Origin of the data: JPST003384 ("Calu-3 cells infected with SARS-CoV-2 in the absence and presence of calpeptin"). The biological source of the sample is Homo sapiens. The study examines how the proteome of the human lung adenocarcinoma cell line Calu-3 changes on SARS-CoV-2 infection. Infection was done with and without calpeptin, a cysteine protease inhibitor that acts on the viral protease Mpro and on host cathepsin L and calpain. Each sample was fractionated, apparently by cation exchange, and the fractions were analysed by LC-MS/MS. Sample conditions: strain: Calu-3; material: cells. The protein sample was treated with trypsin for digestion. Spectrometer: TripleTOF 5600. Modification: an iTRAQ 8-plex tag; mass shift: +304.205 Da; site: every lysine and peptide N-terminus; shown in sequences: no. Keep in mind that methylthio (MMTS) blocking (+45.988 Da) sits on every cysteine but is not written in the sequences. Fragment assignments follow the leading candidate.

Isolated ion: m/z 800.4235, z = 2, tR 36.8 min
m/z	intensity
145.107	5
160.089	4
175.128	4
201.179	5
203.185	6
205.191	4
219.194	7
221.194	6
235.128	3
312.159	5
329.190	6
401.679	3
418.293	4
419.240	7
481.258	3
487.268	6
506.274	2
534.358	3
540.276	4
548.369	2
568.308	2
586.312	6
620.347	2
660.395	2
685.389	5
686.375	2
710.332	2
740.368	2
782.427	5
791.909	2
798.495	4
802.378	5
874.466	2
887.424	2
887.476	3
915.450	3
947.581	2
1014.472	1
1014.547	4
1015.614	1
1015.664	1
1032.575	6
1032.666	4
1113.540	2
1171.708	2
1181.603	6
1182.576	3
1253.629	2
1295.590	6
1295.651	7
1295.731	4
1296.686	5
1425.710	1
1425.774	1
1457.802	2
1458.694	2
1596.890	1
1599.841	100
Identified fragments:
- y3 +PGR, 329.19
- y5 +GT, 487.27
- y7 +VV, 685.39
- y8 +I, 798.50
- y10 +PH, 1032.58
- y11 +C, 1181.60
- b4, 802.38
- b5 +I, 915.45
- b11, 1425.71
- b9-H2O, 1253.63
- prec-NH3^2+, 791.91
- prec, 1599.84
Best candidate: NCPHIVVGTPGR
How sure: 0.99
Formula: C61[13C]7H114N21[15N]O18S2; Precursor error: -0.2 ppm; Backbone bonds with an ion: 7 of 11; Organism: Homo sapiens; Measured neutral mass: 1598.832 Da